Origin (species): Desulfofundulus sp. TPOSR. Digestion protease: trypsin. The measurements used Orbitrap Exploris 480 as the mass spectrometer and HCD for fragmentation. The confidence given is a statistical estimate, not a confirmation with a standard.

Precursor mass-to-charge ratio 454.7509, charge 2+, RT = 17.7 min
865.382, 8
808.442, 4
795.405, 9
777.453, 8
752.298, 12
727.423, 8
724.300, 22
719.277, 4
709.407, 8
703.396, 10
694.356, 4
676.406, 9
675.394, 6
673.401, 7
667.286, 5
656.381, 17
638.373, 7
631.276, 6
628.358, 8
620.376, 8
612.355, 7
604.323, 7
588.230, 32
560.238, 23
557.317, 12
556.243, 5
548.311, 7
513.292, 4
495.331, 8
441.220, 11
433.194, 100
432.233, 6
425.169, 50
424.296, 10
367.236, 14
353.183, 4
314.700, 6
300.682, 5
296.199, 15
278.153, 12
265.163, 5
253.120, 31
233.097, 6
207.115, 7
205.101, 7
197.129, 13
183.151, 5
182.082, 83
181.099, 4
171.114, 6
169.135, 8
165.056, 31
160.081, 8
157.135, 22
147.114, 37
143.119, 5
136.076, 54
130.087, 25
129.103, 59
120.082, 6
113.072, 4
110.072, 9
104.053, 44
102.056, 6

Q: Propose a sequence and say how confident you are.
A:
  MTKPVVAY, probability 99%

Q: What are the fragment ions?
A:
ion	m/z
immonium M	104.05
immonium Y	136.08
y1	182.08
a2	205.10
b2	233.10
y2	253.12
int. PVV	296.20
int. PVVA	367.24
int. KPVV	424.30
b4-NH3	441.22
y5	548.31
b5	557.32
b6-H2O	638.37
b6	656.38
y6	676.41
b7-H2O	709.41
b7	727.42
y7	777.45

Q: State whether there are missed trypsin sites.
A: No.

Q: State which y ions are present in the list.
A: y1, y2, y5, y6 and y7.

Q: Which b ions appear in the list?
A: b2, b5, b6 and b7.